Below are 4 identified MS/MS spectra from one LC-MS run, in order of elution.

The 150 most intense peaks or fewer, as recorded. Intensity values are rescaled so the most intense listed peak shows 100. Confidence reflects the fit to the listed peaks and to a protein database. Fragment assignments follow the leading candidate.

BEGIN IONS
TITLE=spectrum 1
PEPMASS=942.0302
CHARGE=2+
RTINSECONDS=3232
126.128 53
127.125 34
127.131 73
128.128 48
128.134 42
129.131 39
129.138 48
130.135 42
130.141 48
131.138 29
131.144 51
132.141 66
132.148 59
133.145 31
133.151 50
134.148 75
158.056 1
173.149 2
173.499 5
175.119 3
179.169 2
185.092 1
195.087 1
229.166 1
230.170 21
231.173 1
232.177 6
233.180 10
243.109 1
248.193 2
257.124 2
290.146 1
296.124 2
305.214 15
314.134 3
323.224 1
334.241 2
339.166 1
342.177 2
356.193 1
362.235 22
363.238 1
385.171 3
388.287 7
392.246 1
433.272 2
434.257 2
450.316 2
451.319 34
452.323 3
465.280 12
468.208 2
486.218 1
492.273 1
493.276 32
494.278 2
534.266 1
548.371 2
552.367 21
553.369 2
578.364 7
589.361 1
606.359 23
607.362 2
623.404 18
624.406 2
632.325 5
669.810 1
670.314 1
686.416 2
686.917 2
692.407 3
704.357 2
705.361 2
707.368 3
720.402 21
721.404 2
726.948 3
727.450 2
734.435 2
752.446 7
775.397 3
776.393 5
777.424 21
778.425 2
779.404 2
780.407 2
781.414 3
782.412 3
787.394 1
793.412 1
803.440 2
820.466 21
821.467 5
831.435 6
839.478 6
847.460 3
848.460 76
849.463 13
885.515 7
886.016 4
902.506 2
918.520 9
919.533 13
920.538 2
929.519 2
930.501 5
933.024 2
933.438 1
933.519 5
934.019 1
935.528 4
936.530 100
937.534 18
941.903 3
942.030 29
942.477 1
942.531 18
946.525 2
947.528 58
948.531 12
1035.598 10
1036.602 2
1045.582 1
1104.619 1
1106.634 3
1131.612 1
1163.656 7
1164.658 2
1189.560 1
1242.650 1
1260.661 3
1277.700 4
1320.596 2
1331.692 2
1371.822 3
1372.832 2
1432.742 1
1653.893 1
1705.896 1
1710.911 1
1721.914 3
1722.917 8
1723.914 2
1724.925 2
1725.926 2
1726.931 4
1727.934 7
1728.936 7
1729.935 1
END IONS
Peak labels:
- y1, 451.319
- y2, 552.367
- y3, 623.404
- y4, 752.446
- y5, 839.478
- y6, 936.530
- y7, 1035.598
- y8, 1106.634
- y9, 1163.656
- y10, 1277.700
- b1, 362.235
- b2, 493.276
- b3, 606.359
- b4, 720.402
- b5, 777.424
- b6, 848.460
- b7, 947.528
- b9, 1131.612
- b10, 1260.661
- b11, 1331.692
- b12, 1432.742
- y4-H2O, 734.435
- y6-H2O, 918.520
- b6-NH3, 831.435
- b7-H2O, 929.519
- b7-NH3, 930.501
- b10-H2O, 1242.650
- a1, 334.241
- a2, 465.280
- a3, 578.364
- a4, 692.407
- a6, 820.466
- a7, 919.533
- parent-H2O++, 933.024
- parent-NH3++, 933.519
- parent++, 942.030
- int PS, 185.092
- int NGA, 243.109
- int PSE-H2O, 296.124
- int PSE, 314.134
- int NGAV, 342.177
- int LNGA, 356.193
- int PSEA, 385.171
- int PSEAT, 486.218
- tag ion, 305.214
- reporter ion, 126.128
- reporter ion, 127.125
- reporter ion, 127.131
- reporter ion, 128.128
- reporter ion, 128.134
- reporter ion, 129.131
- reporter ion, 129.138
- reporter ion, 130.135
- reporter ion, 130.141
- reporter ion, 131.138
- reporter ion, 131.144
- reporter ion, 132.141
- reporter ion, 132.148
- reporter ion, 133.145
- reporter ion, 133.151
- reporter ion, 134.148
- b1 13C, 363.238
- y1 13C, 452.323
- b2 13C, 494.278
- y2 13C, 553.369
- b3 13C, 607.362
- y3 13C, 624.406
- b4 13C, 721.404
- b5 13C, 778.425
- a6 13C, 821.467
- b6 13C, 849.463
- a7 13C, 920.538
- parent-NH3++ 13C, 934.019
- y6 13C, 937.534
- parent++ 13C, 942.531
- b7 13C, 948.531
- y7 13C, 1036.602
- y9 13C, 1164.658
Peptide call: [TMTpro]-GMLNGAVPSEATK[TMTpro]
Match confidence: very strong, 99%
Lower-ranked matches: none
Residues the ladder does not order: none

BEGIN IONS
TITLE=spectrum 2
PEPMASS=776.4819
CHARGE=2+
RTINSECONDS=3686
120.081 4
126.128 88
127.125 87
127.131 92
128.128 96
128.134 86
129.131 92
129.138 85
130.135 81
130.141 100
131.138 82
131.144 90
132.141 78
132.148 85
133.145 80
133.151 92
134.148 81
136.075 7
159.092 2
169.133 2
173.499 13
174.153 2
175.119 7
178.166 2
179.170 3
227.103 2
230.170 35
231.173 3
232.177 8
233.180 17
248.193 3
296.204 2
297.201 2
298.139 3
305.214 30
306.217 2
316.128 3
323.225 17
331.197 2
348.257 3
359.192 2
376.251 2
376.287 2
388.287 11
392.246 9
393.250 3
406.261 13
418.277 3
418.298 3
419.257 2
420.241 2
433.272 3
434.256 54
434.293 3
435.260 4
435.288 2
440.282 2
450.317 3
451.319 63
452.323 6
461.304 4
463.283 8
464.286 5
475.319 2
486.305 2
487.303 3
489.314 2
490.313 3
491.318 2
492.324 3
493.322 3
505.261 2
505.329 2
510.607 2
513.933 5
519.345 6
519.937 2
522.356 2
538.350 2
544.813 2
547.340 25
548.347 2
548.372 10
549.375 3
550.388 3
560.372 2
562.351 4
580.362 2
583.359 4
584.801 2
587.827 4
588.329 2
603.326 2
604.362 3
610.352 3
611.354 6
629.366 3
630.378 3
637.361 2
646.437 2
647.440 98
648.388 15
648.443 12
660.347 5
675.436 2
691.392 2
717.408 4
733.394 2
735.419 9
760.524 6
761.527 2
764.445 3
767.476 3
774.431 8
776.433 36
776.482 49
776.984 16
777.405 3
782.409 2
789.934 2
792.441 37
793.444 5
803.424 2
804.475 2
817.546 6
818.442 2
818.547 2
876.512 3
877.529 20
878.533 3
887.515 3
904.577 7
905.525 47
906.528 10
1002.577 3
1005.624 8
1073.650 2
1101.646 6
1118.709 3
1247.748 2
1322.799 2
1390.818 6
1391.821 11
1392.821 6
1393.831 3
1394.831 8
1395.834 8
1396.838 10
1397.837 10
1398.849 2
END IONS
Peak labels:
- y1, 451.319
- y2, 550.388
- y3, 647.440
- y4, 760.524
- y5, 817.546
- y6, 904.577
- y7, 1005.624
- y8, 1118.709
- b1, 434.256
- b2, 547.340
- b3, 648.388
- b4, 735.419
- b5, 792.441
- b6, 905.525
- b7, 1002.577
- b8, 1101.646
- y1-NH3, 434.293
- b3-H2O, 630.378
- b4-H2O, 717.408
- b5-H2O, 774.431
- b6-H2O, 887.515
- a1, 406.261
- a2, 519.345
- a5, 764.445
- a6, 877.529
- a8, 1073.650
- parent-H2O++, 767.476
- parent++, 776.482
- int ITSG, 359.192
- tag ion, 305.214
- reporter ion, 126.128
- reporter ion, 127.125
- reporter ion, 127.131
- reporter ion, 128.128
- reporter ion, 128.134
- reporter ion, 129.131
- reporter ion, 129.138
- reporter ion, 130.135
- reporter ion, 130.141
- reporter ion, 131.138
- reporter ion, 131.144
- reporter ion, 132.141
- reporter ion, 132.148
- reporter ion, 133.145
- reporter ion, 133.151
- reporter ion, 134.148
- tag ion 13C, 306.217
- b1 13C, 435.260
- y1 13C, 452.323
- b2 13C, 548.347
- y3 13C, 648.443
- y4 13C, 761.527
- parent++ 13C, 776.984
- b5 13C, 793.444
- y5 13C, 818.547
- a6 13C, 878.533
- b6 13C, 906.528
Peptide call: [TMTpro]-EITSGLPVK[TMTpro]
Match confidence: very strong, 99%
Lower-ranked matches: none
Residues the ladder does not order: none

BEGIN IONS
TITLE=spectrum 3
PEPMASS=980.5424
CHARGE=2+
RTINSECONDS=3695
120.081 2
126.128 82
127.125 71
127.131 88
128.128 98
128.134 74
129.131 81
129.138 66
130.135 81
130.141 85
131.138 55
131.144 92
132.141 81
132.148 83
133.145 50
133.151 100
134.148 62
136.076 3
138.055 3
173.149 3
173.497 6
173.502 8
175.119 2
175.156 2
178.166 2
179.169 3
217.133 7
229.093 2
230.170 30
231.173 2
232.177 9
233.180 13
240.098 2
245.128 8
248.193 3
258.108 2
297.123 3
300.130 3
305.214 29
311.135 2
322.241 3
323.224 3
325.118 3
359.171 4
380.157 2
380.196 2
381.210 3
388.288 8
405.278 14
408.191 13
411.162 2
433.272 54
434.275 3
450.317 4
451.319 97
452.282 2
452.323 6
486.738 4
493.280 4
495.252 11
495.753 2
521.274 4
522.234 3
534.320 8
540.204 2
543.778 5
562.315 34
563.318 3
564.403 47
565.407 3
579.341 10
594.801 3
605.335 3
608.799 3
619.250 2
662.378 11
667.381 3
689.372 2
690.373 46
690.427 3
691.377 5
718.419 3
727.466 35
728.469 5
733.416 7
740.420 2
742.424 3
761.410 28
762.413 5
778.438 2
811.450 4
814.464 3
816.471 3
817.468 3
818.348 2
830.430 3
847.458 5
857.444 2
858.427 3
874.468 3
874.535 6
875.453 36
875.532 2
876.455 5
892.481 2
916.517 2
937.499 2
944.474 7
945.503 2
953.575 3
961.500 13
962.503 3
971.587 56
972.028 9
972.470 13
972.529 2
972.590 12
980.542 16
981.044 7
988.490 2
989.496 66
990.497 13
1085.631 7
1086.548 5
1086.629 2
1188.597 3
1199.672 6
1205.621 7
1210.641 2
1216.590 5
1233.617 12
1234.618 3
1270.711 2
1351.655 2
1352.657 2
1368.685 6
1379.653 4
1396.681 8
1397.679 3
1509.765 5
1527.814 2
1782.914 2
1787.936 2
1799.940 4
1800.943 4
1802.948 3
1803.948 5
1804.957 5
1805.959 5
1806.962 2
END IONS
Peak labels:
- y1, 451.319
- y2, 564.403
- y3, 727.466
- y4, 874.535
- y5, 971.587
- y6, 1085.631
- y7, 1199.672
- y8, 1270.711
- y10, 1527.814
- b1, 433.272
- b2, 562.315
- b3, 690.373
- b4, 761.410
- b5, 875.453
- b6, 989.496
- b7, 1086.548
- b8, 1233.617
- b9, 1396.681
- b10, 1509.765
- b5-H2O, 857.444
- b5-NH3, 858.427
- b6-NH3, 972.470
- b8-NH3, 1216.590
- b9-NH3, 1379.653
- a1, 405.278
- a2, 534.320
- a3, 662.378
- a4, 733.416
- a5, 847.458
- a6, 961.500
- a8, 1205.621
- a9, 1368.685
- parent-NH3++, 972.028
- parent++, 980.542
- int PF-CO, 217.133
- int NN, 229.093
- int EQ-H2O, 240.098
- int PF, 245.128
- int EQ, 258.108
- int ANN, 300.130
- int NPF, 359.171
- int PFY, 408.191
- int PFYI, 521.274
- int NPFY, 522.234
- immonium F, 120.081
- immonium Y, 136.076
- tag ion, 305.214
- reporter ion, 126.128
- reporter ion, 127.125
- reporter ion, 127.131
- reporter ion, 128.128
- reporter ion, 128.134
- reporter ion, 129.131
- reporter ion, 129.138
- reporter ion, 130.135
- reporter ion, 130.141
- reporter ion, 131.138
- reporter ion, 131.144
- reporter ion, 132.141
- reporter ion, 132.148
- reporter ion, 133.145
- reporter ion, 133.151
- reporter ion, 134.148
- b1 13C, 434.275
- y1 13C, 452.323
- b2 13C, 563.318
- y2 13C, 565.407
- b3 13C, 691.377
- y3 13C, 728.469
- b4 13C, 762.413
- y4 13C, 875.532
- b5 13C, 876.455
- a6 13C, 962.503
- parent-NH3++ 13C, 972.529
- parent++ 13C, 981.044
- b6 13C, 990.497
- y6 13C, 1086.629
- b8 13C, 1234.618
- b9 13C, 1397.679
Peptide call: [TMTpro]-QEQANNPFYIK[TMTpro]
Match confidence: very strong, 99%
Lower-ranked matches: none
Residues the ladder does not order: none

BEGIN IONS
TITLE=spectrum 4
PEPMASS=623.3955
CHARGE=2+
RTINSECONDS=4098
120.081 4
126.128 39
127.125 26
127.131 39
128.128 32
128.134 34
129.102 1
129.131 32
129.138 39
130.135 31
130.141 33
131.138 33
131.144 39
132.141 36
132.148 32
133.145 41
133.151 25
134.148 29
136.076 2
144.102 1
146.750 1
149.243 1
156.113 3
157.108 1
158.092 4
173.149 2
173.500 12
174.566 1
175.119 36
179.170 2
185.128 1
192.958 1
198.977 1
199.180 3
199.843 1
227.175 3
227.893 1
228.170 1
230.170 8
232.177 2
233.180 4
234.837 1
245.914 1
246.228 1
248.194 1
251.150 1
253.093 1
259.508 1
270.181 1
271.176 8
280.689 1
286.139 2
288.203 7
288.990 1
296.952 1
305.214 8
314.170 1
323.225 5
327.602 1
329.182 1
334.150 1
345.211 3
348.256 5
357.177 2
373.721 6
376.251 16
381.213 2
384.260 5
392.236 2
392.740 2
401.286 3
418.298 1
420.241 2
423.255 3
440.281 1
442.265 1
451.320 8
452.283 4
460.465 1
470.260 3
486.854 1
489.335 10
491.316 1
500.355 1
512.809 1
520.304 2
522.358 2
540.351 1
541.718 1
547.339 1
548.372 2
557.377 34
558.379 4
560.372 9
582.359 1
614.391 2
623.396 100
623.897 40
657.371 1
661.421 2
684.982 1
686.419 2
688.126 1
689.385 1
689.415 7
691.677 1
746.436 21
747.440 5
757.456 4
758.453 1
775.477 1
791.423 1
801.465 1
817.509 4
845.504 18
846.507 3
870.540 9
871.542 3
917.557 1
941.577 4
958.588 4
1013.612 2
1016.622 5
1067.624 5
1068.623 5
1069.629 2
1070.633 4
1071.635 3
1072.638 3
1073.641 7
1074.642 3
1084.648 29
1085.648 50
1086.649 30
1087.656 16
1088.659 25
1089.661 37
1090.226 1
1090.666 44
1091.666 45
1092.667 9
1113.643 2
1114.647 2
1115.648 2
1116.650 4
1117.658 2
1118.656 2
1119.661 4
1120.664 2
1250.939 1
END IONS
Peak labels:
- y1, 175.119
- y2, 288.203
- y3, 401.286
- y4, 500.355
- y5, 557.377
- y6, 686.419
- y7, 757.456
- y8, 870.540
- b1, 376.251
- b2, 489.335
- b3, 560.372
- b4, 689.415
- b5, 746.436
- b6, 845.504
- b7, 958.588
- y1-H2O, 157.108
- y1-NH3, 158.092
- y2-NH3, 271.176
- y3-NH3, 384.260
- y5-NH3, 540.351
- a1, 348.256
- a4, 661.421
- a6, 817.509
- parent-H2O++, 614.391
- parent++, 623.396
- int GVL, 270.181
- int EGV, 286.139
- int LAE, 314.170
- int AEGV, 357.177
- tag ion, 305.214
- reporter ion, 126.128
- reporter ion, 127.125
- reporter ion, 127.131
- reporter ion, 128.128
- reporter ion, 128.134
- reporter ion, 129.131
- reporter ion, 129.138
- reporter ion, 130.135
- reporter ion, 130.141
- reporter ion, 131.138
- reporter ion, 131.144
- reporter ion, 132.141
- reporter ion, 132.148
- reporter ion, 133.145
- reporter ion, 133.151
- reporter ion, 134.148
- y5 13C, 558.379
- parent++ 13C, 623.897
- b5 13C, 747.440
- y7 13C, 758.453
- b6 13C, 846.507
- y8 13C, 871.542
Peptide call: [TMTpro]-ALAEGVLLR
Match confidence: very strong, 99%
Lower-ranked matches: none
Residues the ladder does not order: none

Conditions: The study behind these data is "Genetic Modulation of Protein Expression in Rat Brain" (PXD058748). Species of origin: Rattus norvegicus. Sample details: material: whole brain. The protease used was trypsin. The mass spectrometer used was Orbitrap Fusion, with HCD as the fragmentation method.